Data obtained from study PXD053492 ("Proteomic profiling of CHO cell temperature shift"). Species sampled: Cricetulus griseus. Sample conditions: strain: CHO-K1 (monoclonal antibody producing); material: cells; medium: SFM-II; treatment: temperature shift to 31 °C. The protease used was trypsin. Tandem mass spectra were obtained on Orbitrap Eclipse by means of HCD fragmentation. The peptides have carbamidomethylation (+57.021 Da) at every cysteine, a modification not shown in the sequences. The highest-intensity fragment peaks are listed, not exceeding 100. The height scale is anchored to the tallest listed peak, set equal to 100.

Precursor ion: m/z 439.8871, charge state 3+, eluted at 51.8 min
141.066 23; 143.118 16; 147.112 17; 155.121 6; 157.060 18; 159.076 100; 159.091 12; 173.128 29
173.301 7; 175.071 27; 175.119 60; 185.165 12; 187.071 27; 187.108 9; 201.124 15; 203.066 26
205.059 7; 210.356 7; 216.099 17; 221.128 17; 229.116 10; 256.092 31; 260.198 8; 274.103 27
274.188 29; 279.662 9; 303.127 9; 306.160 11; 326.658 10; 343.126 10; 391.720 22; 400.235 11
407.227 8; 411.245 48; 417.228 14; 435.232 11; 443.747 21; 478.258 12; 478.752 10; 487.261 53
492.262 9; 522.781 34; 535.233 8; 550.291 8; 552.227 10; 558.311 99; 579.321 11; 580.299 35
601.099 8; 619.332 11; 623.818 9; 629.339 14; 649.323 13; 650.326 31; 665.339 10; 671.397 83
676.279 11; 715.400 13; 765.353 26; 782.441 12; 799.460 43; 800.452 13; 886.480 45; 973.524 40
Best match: ASDASSQLFHVR (99%)
Mass error: -5.9 ppm
Share of listed intensity explained: 70%
Bond coverage: 11 of 11
Precursor neutral mass: 1316.639 Da
Order taken from the database: none
Peak identities: 175.12: y1; 274.19: y2; 411.25: y3; 558.31: y4; 279.66: y4(2+); 671.40: y5; 799.46: y6; 400.24: y6(2+); 886.48: y7; 443.75: y7(2+); 973.52: y8; 487.26: y8(2+); 522.78: y9(2+); 580.30: y10(2+); 623.82: y11(2+); 159.08: b2; 274.10: b3; 782.44: y6-NH3; 391.72: y6-NH3(2+); 435.23: y7-NH3(2+); 478.26: y8-H2O(2+); 478.75: y8-NH3(2+); 141.07: b2-H2O; 256.09: b3-H2O; 157.06: internal-SS-H2O; 175.07: internal-SS; 187.07: internal-DA; 203.07: internal-SD; 216.10: internal-SQ; 303.13: internal-SSQ